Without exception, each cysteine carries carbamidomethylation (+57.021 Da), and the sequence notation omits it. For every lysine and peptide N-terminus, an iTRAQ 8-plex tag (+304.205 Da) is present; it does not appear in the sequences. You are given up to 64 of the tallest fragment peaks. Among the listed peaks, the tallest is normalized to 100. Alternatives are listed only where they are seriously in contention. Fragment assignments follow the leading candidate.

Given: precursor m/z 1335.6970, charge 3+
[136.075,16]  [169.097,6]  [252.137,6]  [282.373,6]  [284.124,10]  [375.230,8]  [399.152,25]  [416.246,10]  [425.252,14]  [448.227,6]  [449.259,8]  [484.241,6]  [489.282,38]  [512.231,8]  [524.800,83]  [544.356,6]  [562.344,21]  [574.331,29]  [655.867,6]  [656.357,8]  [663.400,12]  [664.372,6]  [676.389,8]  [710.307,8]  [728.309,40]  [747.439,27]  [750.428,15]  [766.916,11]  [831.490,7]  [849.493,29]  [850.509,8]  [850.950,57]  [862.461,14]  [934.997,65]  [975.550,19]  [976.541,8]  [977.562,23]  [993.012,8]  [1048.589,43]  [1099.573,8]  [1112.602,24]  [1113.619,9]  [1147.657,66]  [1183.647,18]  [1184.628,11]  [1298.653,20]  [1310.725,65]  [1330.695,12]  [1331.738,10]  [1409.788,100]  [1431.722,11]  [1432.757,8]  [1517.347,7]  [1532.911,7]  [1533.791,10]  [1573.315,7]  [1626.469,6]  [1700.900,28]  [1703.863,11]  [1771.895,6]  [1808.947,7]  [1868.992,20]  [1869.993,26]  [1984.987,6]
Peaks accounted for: 375.23 (y3 +LSR), 676.39 (y6 +TTV), 747.44 (y7 +A), 862.46 (y8 +D), 975.55 (y9 +L), 1112.60 (y10 +H), 1183.65 (y11 +A), 1330.70 (y12 +F), 766.92 (y14++ +TT), 1700.90 (y16 +PA), 850.95 (y16++), 1868.99 (y18 +PA), 935.00 (y18++), 1099.57 (y21++ +LTD), 1298.65 (y25++), 449.26 (b2 +GS), 562.34 (b3 +I), 663.40 (b4 +T), 750.43 (b5 +S), 849.49 (b6 +V), 977.56 (b7 +Q), 1048.59 (b8 +A), 1147.66 (b9 +V), 1310.73 (b10 +Y), 1409.79 (b11 +V), 831.49 (b6-H2O), 169.10 (int(PA)), 284.12 (int(PAD)), 399.15 (int(PADD)), 512.23 (int(PADDL)), 136.08 (imm Y), 1869.99 (y18 M+1)
Peptide matches:
- GSITSVQAVYVPADDLTDPAPATTFAHLDATTVLSR (confidence 0.99)
PTMs: only the fixed ones
Monoisotopic mass: 4004.0685 Da
Precursor mass error: +0.2 ppm
Intensity explained: 67%
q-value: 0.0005
Protein's organism: Phaeodactylum tricornutum

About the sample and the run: Sample species: Phaeodactylum tricornutum. Protein cleavage by trypsin. Note that the instrument was LTQ Orbitrap Velos.